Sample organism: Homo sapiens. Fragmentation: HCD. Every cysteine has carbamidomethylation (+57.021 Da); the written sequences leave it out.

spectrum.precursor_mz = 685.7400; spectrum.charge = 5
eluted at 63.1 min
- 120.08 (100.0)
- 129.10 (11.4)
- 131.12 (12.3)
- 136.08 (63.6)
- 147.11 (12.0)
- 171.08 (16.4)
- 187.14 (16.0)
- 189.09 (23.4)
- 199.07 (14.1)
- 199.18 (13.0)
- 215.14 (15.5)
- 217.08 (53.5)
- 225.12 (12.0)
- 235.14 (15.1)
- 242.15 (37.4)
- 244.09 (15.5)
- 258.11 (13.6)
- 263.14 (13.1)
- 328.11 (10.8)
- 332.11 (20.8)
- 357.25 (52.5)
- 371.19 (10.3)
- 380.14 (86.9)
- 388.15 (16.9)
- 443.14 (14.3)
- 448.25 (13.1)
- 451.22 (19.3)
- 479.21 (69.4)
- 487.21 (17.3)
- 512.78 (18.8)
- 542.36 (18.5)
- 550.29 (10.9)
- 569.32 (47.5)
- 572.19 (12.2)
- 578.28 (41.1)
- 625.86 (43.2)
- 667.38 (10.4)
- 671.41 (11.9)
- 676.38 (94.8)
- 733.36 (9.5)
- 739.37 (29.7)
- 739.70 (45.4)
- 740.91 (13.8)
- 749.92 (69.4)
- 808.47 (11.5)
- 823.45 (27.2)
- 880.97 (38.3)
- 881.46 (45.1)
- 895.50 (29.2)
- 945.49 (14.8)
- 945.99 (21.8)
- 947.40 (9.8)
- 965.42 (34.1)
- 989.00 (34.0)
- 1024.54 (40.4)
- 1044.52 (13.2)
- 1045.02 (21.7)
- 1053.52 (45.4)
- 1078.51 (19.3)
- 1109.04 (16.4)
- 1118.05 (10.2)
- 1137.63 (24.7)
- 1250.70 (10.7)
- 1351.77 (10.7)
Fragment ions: 120.08 = immonium F | 129.10 = y1-18 | 136.08 = immonium Y | 147.11 = y1 | 187.14 = int TL-28 | 189.09 = a2 | 199.07 = b2-18 | 215.14 = int TL | 217.08 = b2 | 235.14 = int YV-28 | 242.15 = int QI | 244.09 = int DQ | 258.11 = int QE | 263.14 = int YV | 332.11 = int SED | 357.25 = y3 | 371.19 = int LQE | 380.14 = b3 | 388.15 = int GSDQ | 448.25 = y8^2 | 451.22 = a4 | 479.21 = b4 | 512.78 = y9^2 | 542.36 = y5 | 550.29 = a5 | 569.32 = y10^2 | 578.28 = b5 | 625.86 = y11^2 | 667.38 = y12-18^2 | 671.41 = y6 | 676.38 = y12^2 | 740.91 = y13-18^2 | 749.92 = y13^2 | 808.47 = y7 | 823.45 = y14^2 | 880.97 = y15^2 | 881.46 = y15^2 iso1 | 895.50 = y8 | 945.49 = y16^2 | 945.99 = y16^2 iso1 | 947.40 = b9-18 | 965.42 = b9 | 989.00 = y17^2 | 1024.54 = y9 | 1044.52 = y18-18^2 | 1045.02 = y18-17^2 | 1053.52 = y18^2 | 1078.51 = b10 | 1109.04 = y19-17^2 | 1137.63 = y10 | 1250.70 = y11 | 1351.77 = y12
First choice: TDYVVGSDQILQESEDFFTLIESHEGKPLK (prob. 99%)
Modifications: none
Chemical formula: C153H234N36O53
Backbone bonds with an ion: 22 of 29
Protein: Golgi reassembly-stacking protein 1 (GORASP1, Q9BQQ3)
Location: 133-162
Observed mass: 3423.664 Da
Order not shown by the fragments: T1-D2, G6-Q9, L11-Q12, G26-K27, P28-L29